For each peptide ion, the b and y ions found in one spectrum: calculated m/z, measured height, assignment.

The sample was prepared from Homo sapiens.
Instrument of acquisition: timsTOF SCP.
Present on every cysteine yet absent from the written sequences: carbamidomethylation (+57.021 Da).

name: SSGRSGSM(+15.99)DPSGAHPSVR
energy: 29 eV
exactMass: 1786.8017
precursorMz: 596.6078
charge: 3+
mz: [361.2194,405.7145,441.1745,454.2408,458.2722,595.3311,619.2794,665.7756,714.3021,723.3896,766.3148,810.4217,881.3418,907.4744,1022.5014,1193.4851]
y: [728,666,839,999,703,284,395,691,801,259,592,604,542,629,259,481]
label: ["y3","y8^2","b9^2","y9^2","y4","y5","b7","b14^2","b15^2","y7","b8","y8","b9","y9","y10","b13"]

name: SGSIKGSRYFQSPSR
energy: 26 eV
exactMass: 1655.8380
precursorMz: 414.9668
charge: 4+
mz: [232.0928,262.1510,359.2037,387.2169,446.2358,468.7485,530.2933,542.2827,574.2944,592.7940,606.3120,649.8280,656.8415,713.3835,721.3628,773.4265]
y: [405,380,553,627,892,413,801,801,776,999,685,834,537,842,330,173]
label: ["b3","y2","y3","b8^2","y4","b9^2","b6","b10^2","y5","y10^2","b11^2","b12^2","y11^2","y12^2","y6","b8"]

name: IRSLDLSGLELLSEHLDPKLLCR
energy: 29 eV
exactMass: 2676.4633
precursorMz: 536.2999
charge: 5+
mz: [357.2245,393.7364,448.2337,561.3177,585.3355,684.3586,698.4196,786.4655,901.4924]
y: [669,849,839,999,420,939,250,559,879]
label: ["b3","y6^2","y3","y4","b5","y11^2","b6","y6","y7"]

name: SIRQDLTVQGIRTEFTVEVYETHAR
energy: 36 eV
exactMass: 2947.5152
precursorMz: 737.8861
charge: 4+
mz: [383.2150,388.6879,407.7245,438.2221,484.2627,485.2831,502.7434,600.3100,613.3052,713.3940,740.8570,776.3686,799.4365,814.4418,869.4314,872.9706,875.4370,913.5101,923.4945,973.0287,1004.4796,1037.5500,1087.0842,1103.5480]
y: [483,483,490,490,679,327,751,59,999,372,287,849,340,170,653,372,242,209,620,673,281,287,333,72]
label: ["y3","y6^2","b7^2","y7^2","y4","b4","y8^2","b5","y5","b6","y12^2","y6","b14^2","b7","y14^2","b15^2","y7","b8","b16^2","b17^2","y8","b18^2","b19^2","y9"]

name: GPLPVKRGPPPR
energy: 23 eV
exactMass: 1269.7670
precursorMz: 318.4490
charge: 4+
mz: [268.1656,272.1717,369.2245,453.7852,466.2773,502.3116,523.2987]
y: [434,109,413,695,640,673,999]
label: ["b3","y2","y3","y8^2","y4","y9^2","y5"]

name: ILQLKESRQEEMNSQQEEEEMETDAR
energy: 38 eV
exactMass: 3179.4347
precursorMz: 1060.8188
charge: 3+
mz: [246.1561,355.2340,462.2307,468.3181,677.8699,722.3138,725.4556,812.4876,843.9276,851.3564,968.5887,980.3989,1101.0288]
y: [95,999,936,337,715,652,210,526,568,662,452,379,294]
label: ["y2","b3","y4","b4","b11^2","y6","b6","b7","b14^2","y7","b8","y8","b18^2"]

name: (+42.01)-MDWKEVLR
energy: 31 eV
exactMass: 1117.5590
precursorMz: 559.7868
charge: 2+
mz: [288.2030,387.2714,475.1646,516.3140,603.2595,644.4090,732.3021,830.4883,945.5153]
y: [136,818,818,939,999,954,560,620,136]
label: ["y2","y3","b3","y4","b4","y5","b5","y6","y7"]